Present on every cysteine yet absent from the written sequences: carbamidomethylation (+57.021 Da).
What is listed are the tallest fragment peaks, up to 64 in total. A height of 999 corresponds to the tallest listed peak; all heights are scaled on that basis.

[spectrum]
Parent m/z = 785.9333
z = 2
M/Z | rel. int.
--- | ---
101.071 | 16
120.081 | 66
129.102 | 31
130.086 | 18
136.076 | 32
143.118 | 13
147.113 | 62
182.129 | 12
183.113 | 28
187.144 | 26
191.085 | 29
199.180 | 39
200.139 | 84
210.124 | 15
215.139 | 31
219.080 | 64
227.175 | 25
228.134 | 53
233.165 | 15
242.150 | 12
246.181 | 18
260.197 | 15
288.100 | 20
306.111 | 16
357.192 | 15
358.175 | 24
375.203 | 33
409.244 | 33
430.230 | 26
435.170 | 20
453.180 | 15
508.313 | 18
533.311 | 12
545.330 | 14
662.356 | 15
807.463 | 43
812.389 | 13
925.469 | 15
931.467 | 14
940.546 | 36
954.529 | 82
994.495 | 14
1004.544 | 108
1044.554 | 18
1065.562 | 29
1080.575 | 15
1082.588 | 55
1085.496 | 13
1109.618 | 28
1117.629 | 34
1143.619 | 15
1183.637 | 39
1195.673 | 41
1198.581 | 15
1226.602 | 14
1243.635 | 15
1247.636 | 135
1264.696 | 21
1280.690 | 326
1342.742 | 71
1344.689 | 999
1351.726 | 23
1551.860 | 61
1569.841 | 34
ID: QVFLQFGEIVYVK as its M+1 isotope
Estimated confidence: 90%
Monoisotopic mass: 1568.8603 Da
Share of listed intensity explained: 27%
Backbone bonds with an ion: 9 of 12
Precursor neutral mass: 1569.852 Da (M+1 peak)
Ions assigned:
147.11  y1
246.18  y2
409.24  y3
508.31  y4
807.46  y7
954.53  y8
1082.59  y9
1195.67  y10
1342.74  y11
228.13  b2
375.20  b3
129.10  y1-H2O
130.09  y1-NH3
1065.56  y9-NH3
210.12  b2-H2O
357.19  b3-H2O
358.18  b3-NH3
931.47  b8-H2O
1044.55  b9-H2O
1143.62  b10-H2O
101.07  a1
200.14  a2
120.08  imm(F)
136.08  imm(Y)
Probable second peptide in the scan: LLPPM[Oxidation]DLIELCLK, charge 2, m/z 785.93; its peaks: b2 227.18, y2 260.20, y4 533.31, y5 662.36, y10 1247.64, y11 1344.69

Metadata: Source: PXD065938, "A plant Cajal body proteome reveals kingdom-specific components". Organism(s): Nicotiana benthamiana. Proteolytic enzyme: trypsin. These are deconvoluted peaks, so an ion of higher charge, the precursor included, can appear at its 1+ m/z.